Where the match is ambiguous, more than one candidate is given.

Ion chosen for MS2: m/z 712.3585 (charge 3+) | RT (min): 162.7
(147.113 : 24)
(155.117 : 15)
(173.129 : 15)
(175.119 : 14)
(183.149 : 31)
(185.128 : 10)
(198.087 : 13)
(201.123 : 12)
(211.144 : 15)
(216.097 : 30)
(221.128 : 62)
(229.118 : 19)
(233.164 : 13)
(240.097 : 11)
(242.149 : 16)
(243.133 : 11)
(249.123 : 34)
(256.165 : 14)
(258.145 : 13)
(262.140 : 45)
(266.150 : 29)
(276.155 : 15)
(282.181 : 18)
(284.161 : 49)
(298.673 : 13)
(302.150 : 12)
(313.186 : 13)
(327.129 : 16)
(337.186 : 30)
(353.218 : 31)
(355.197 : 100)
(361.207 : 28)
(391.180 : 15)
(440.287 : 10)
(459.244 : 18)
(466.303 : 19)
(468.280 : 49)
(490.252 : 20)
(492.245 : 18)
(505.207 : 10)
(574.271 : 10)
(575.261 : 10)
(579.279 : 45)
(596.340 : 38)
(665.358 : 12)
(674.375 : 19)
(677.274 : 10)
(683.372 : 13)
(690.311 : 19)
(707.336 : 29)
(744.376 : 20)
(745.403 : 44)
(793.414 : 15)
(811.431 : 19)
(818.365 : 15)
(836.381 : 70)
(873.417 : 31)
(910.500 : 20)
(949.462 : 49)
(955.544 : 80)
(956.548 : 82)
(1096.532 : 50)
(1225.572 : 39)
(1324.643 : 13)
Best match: [Acetyl]-LQALQSQVEFLEQSMVDK
How sure: 0.85
Formula: C93H151N23O32S | Monoisotopic mass: 2134.0616 Da | Share of listed intensity explained: 57% | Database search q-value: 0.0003 | Species: Mus musculus | Residues whose order the peaks leave open: L1-Q2
Ions assigned:
(147.113 : 24) = y1
(155.117 : 15) = ?
(173.129 : 15) = ?
(175.119 : 14) = ?
(183.149 : 31) = ?
(185.128 : 10) = internal AL
(198.087 : 13) = internal QS-H2O
(201.123 : 12) = internal VE-CO
(211.144 : 15) = ?
(216.097 : 30) = internal QS
(221.128 : 62) = ?
(229.118 : 19) = internal VE
(233.164 : 13) = ?
(240.097 : 11) = ?
(242.149 : 16) = internal LQ
(243.133 : 11) = internal LE
(249.123 : 34) = ?
(256.165 : 14) = a2
(258.145 : 13) = ?
(262.140 : 45) = y2
(266.150 : 29) = b2-H2O
(276.155 : 15) = ?
(282.181 : 18) = ?
(284.161 : 49) = b2
(298.673 : 13) = ?
(302.150 : 12) = ?
(313.186 : 13) = internal QAL
(327.129 : 16) = ?
(337.186 : 30) = b3-H2O
(353.218 : 31) = ?
(355.197 : 100) = b3
(361.207 : 28) = y3
(391.180 : 15) = ?
(440.287 : 10) = a4
(459.244 : 18) = ?
(466.303 : 19) = ?
(468.280 : 49) = b4
(490.252 : 20) = ?
(492.245 : 18) = y4
(505.207 : 10) = ?
(574.271 : 10) = ?
(575.261 : 10) = ?
(579.279 : 45) = y5
(596.340 : 38) = b5
(665.358 : 12) = b6-H2O
(674.375 : 19) = ?
(677.274 : 10) = ?
(683.372 : 13) = b6
(690.311 : 19) = y6-NH3
(707.336 : 29) = y6
(744.376 : 20) = ?
(745.403 : 44) = ?
(793.414 : 15) = b7-H2O
(811.431 : 19) = b7
(818.365 : 15) = y7-H2O
(836.381 : 70) = y7
(873.417 : 31) = ?
(910.500 : 20) = b8
(949.462 : 49) = y8
(955.544 : 80) = ?
(956.548 : 82) = ?
(1096.532 : 50) = y9
(1225.572 : 39) = y10
(1324.643 : 13) = y11

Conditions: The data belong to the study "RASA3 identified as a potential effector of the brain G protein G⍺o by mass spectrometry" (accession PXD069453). The sample was taken from Mus musculus. Recorded for this sample: material: whole brain lysate immunoprecipitate; treatment: control IgG IP; extract: gel plug in-gel tryptic digest. Cleaved with trypsin. MS/MS acquired on Q Exactive Plus.